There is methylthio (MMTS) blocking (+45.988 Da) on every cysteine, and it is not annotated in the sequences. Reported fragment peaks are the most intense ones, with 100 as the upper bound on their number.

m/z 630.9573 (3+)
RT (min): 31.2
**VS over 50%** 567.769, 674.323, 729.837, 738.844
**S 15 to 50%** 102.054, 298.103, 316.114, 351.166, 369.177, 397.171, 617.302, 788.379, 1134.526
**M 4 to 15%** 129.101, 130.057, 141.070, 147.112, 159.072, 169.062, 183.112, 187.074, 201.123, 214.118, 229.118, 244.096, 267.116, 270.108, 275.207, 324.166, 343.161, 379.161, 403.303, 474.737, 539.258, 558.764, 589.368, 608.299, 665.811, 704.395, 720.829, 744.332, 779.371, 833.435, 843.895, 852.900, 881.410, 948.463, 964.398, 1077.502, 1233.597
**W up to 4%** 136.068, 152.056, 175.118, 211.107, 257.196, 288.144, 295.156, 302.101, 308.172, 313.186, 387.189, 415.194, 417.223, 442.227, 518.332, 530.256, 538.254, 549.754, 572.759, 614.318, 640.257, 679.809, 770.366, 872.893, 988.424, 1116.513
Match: EGEVENVGEDEDADKKK
Confidence: 0.99
Not ruled out: none found
Calculated monoisotopic mass: 1889.8490 Da
Precursor mass error: +0.5 ppm
Share of listed intensity explained: 79%
Bonds covered: 16 of 16
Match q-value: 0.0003
Taxon: Heligmosomoides polygyrus
Observed mass: 1889.850 Da
Assignments: 738.844 (y13^2), 567.769 (y10^2), 674.323 (y12^2), 729.837 (y13-H2O^2), 788.379 (y14^2), 617.302 (y11^2), 298.103 (b3-H2O), 1134.526 (y10), 397.171 (b4-H2O), 102.054 (a1), 316.114 (b3), 169.062 (b2-H2O), 665.811 (y12-NH3^2), 187.074 (b2), 881.410 (y16^2), 229.118 (internal EV), 948.463 (y8), 852.900 (y15^2), 343.161 (internal VEN), 558.764 (y10-H2O^2), 403.303 (y3), 201.123 (internal EV-CO), 147.112 (y1), 833.435 (y7), 129.101 (y1-H2O), 214.118 (internal NV), 474.737 (y8^2), 589.368 (y5), 539.258 (y9^2), 608.299 (y11-H2O^2), 779.371 (y14-H2O^2), 704.395 (y6), 275.207 (y2), 1233.597 (y11), 1077.502 (y9), 843.895 (y15-H2O^2), 640.257 (b6-H2O), 417.223 (y7^2), 530.256 (y9-H2O^2), 1116.513 (y10-H2O), 518.332 (y4), 302.101 (internal GED), 257.196 (y2-H2O), 442.227 (internal VENV), 211.107 (internal EV-H2O)

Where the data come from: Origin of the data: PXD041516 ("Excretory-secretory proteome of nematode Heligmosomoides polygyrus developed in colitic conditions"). Sample source (organism): Heligmosomoides polygyrus bakeri. Recorded for this sample: material: excretory-secretory products; time: L4 stage (6 days post infection). Digested with trypsin. The peptides were measured on LTQ Orbitrap Elite.